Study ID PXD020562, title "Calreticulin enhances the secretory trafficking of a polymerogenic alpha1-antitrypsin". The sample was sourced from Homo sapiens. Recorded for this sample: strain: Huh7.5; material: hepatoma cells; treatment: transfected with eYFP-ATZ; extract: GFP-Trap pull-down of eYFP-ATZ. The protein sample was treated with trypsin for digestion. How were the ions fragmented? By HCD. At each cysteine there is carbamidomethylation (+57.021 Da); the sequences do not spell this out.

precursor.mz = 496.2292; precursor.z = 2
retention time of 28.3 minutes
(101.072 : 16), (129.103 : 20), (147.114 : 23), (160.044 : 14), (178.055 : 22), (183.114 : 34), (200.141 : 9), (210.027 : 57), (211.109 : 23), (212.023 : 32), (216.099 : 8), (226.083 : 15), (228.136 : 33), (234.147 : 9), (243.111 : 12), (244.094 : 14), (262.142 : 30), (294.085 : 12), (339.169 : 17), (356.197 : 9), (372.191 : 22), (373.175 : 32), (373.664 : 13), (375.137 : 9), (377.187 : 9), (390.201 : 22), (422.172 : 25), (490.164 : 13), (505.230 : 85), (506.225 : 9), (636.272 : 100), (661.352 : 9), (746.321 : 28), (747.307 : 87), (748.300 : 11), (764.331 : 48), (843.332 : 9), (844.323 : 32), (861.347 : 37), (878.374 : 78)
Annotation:
- y1, 147.114
- y2, 262.142
- y3, 390.201
- y4, 505.230
- y5, 636.272
- y6, 764.331
- y7, 878.374
- b2, 228.136
- b3, 356.197
- y1-18, 129.103
- y3-18, 372.191
- y3-17, 373.175
- y6-18, 746.321
- y6-17, 747.307
- y6-18^2, 373.664
- y7-17, 861.347
- b2-17, 211.109
- b3-17, 339.169
- a2, 200.141
- int DQ-28, 216.099
- int NQ, 243.111
- int DQ, 244.094
- int QMD, 375.137
- int MDQD, 490.164
- Imm-Q, 101.072
Ranked matches:
1. LNQMDQDK (confidence 0.99)
Error: -0.2 ppm
Matched intensity: 72%
Cleavages seen: 7 of 7
Source protein: DNA replication licensing factor MCM2 (MCM2, P49736)
Position in protein: 735-742
Organism: Homo sapiens
Precursor neutral mass: 990.444 Da